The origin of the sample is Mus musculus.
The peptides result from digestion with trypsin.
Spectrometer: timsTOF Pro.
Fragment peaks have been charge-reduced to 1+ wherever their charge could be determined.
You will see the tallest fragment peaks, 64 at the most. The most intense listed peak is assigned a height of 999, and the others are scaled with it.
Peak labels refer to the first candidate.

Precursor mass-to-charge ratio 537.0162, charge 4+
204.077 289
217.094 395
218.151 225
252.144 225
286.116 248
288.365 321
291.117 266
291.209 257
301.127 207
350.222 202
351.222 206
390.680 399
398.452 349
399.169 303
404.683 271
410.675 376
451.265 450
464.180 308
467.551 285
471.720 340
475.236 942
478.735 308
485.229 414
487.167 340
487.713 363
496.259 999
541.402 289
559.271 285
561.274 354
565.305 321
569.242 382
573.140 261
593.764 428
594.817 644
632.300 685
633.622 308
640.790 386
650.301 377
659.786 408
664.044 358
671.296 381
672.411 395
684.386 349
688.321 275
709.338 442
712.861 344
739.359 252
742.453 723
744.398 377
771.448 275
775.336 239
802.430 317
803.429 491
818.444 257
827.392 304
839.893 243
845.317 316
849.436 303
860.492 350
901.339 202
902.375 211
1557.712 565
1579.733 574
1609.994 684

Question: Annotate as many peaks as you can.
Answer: y3 +YHR 475.236, y6 +FNI 849.436, y9(2+) +HYN 632.300, y11(2+) +PG 709.338, b3 +VLH 350.222, b4 +T 451.265, b5 +N 565.305, b13 1557.712, b14-NH3(2+) 827.392

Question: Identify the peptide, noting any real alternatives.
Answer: VLHTNYPGHYNFNIYHR
Posterior probability: 99%
Lower-ranked matches: none in contention

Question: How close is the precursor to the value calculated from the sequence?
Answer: The m/z should be 537.0158 in theory, so the error is +0.8 ppm.